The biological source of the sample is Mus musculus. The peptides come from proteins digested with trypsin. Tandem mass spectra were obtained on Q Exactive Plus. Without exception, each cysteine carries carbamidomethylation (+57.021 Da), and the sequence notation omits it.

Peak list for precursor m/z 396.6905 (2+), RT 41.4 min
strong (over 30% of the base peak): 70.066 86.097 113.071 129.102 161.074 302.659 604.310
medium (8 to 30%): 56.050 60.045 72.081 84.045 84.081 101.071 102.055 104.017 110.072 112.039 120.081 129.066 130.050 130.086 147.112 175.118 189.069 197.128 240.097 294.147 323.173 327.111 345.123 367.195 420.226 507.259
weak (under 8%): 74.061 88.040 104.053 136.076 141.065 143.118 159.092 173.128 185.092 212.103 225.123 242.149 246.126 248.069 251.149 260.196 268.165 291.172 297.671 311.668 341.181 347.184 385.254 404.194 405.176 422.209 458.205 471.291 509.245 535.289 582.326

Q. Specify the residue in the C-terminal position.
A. Lysine, K.

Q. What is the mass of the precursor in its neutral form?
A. Mass (neutral) 791.366 Da, computed as (m/z − 1.00728) × 2.

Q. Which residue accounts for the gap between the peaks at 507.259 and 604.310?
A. The distance between the peaks is 97.051, which fits the residue mass of proline (P), 97.053.

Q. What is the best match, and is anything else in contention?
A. GMPSCLK
Probability: 0.95
Close rivals: none

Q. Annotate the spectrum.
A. 147.112 [y1], 260.196 [y2], 420.226 [y3], 507.259 [y4], 604.310 [y5], 302.659 [y5²⁺], 189.069 [b2], 129.102 [y1-H2O], 130.086 [y1-NH3], 294.147 [y5-NH3²⁺], 161.074 [a2], 327.111 [internal PSC-H2O], 345.123 [internal PSC], 458.205 [internal PSCL], 60.045 [immonium S], 70.066 [immonium P], 84.081 [immonium K-NH3], 86.097 [immonium L/I], 104.053 [immonium M]

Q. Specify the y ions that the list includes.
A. y1, y2, y3, y4 and y5.

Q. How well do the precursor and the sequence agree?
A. Taking 396.6908 as the calculated m/z, the error equals -0.7 ppm.